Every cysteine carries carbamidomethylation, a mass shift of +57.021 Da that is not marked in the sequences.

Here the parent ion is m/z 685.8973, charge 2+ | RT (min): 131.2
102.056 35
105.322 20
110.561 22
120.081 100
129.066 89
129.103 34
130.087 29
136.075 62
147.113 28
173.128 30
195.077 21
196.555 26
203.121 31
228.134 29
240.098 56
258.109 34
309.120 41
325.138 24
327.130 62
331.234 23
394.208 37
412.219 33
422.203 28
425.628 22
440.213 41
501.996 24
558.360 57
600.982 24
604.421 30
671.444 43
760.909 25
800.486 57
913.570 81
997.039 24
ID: EQSILELGGLLAK
Reliability: confident, 99%
Modified residues: none
Elemental formula: C61H107N15O20
Theoretical neutral mass: 1369.7817 Da
Matched intensity: 46%
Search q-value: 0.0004
Protein's organism: Sparus aurata
Order not fixed by the main ion series: E1-Q2, S3-I4, G8-L10, L11-A12
Annotated peaks: {"102.056": "a(1)", "129.103": "y(1)-H2O", "130.087": "y(1)-NH3", "147.113": "y(1)", "228.134": "internal LGG", "240.098": "b(2)-H2O", "258.109": "b(2)", "327.130": "b(3)-H2O", "331.234": "y(3)", "440.213": "b(4)-H2O", "558.360": "y(6)", "671.444": "y(7)", "800.486": "y(8)", "913.570": "y(9)"}

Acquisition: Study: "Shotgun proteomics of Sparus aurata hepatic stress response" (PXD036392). Sample organism: Sparus aurata. Sample details: material: liver; trial: overcrowding; time: 54 days. The proteins were cleaved with trypsin. Mass spectrometer: Q Exactive.